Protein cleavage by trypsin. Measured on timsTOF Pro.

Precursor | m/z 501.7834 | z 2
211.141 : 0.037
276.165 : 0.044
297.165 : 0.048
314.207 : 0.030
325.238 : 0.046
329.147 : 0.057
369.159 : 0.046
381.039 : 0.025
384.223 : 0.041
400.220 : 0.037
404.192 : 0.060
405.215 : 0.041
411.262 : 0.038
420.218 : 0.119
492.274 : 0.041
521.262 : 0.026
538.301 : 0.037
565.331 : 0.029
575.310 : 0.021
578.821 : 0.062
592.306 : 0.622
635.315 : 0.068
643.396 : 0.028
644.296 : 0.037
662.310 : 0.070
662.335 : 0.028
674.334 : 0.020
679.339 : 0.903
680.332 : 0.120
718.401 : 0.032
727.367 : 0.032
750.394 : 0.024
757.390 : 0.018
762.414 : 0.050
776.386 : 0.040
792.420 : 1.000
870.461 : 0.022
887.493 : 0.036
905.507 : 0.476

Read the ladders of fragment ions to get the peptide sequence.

The neutral mass is 1001.552 Da for the 2+ precursor at m/z 501.7834.

Stepping through the y ions from the C-terminus, beginning from water plus a proton (19.018):
y2 276.165: +257.147 = a gap (could be E + K, or R + T, in either order)
y4 420.218: +144.053 = a gap (could be G + S, in either order)
y5 521.262: +101.044 = T
y6 592.306: +71.044 = A
y7 679.339: +87.033 = S
y8 792.420: +113.081 = L/I
y9 905.507: +113.087 = L/I
Last y -> MH+ (whole peptide): 97.05 = P

The b series is read from the N-terminus and starts from a proton (1.007):
b2 211.141: +210.134 = a gap (could be L/I + P, in either order)
b4 411.262: +200.121 = a gap (could be L/I + S, or T + V, in either order)

Partial sequence: PLLSAT(144.053 Da)(257.147 Da). Any L could be I.

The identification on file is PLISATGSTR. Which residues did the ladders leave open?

144.053: GS, 144.053 by calculation
257.147: TR, 257.149 by calculation
Calculated mass 1001.551 Da; observed 1001.552 Da.

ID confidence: very high
Assigned peaks:
* 211.14 = b2
* 276.17 = y2
* 314.21 = int. LIS
* 411.26 = b4
* 420.22 = y4
* 521.26 = y5
* 565.33 = b6-18
* 592.31 = y6
* 662.31 = y7-17
* 679.34 = y7
* 792.42 = y8
* 887.49 = y9-18
* 905.51 = y9